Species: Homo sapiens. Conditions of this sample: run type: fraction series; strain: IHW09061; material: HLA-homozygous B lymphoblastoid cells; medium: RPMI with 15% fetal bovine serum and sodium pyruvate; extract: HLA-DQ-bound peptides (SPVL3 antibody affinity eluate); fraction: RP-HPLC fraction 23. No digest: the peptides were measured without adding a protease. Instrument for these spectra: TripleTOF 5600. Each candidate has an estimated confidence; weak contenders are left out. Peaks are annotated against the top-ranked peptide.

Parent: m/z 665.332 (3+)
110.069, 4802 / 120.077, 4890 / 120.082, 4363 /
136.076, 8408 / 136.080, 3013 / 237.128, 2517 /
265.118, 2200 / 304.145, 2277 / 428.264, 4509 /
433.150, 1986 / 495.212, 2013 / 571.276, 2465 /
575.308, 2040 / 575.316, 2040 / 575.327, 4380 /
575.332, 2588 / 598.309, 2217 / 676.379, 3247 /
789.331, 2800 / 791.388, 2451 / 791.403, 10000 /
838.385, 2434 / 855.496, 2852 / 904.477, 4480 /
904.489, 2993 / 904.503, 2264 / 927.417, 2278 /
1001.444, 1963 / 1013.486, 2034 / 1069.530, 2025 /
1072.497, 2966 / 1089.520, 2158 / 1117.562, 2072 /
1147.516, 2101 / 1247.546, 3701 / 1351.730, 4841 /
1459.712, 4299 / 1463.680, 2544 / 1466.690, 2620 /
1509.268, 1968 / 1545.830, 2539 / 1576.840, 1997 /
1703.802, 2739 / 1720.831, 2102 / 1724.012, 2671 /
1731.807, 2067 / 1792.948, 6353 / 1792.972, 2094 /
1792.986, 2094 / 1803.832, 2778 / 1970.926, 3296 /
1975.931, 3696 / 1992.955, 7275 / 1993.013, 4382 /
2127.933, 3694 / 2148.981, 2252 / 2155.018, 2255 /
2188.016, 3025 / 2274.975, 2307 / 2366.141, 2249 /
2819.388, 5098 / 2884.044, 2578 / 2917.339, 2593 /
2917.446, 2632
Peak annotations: 428.264: y4, 575.332: y5 +F, 676.379: y6 +T, 791.403: y7 +D, 904.489: y8 +L, 927.417: b8, 110.069: imm. H, 120.082: imm. F, 136.076: imm. Y
Top candidate: APDELHYTYLDTFGRPV
ID confidence: 90%
Modified residues: none
Elemental formula: C92H132N22O28
Calculated monoisotopic mass: 1992.9581 Da
Intensity explained: 21%
Taxon: Homo sapiens
Measured neutral mass: 1992.974 Da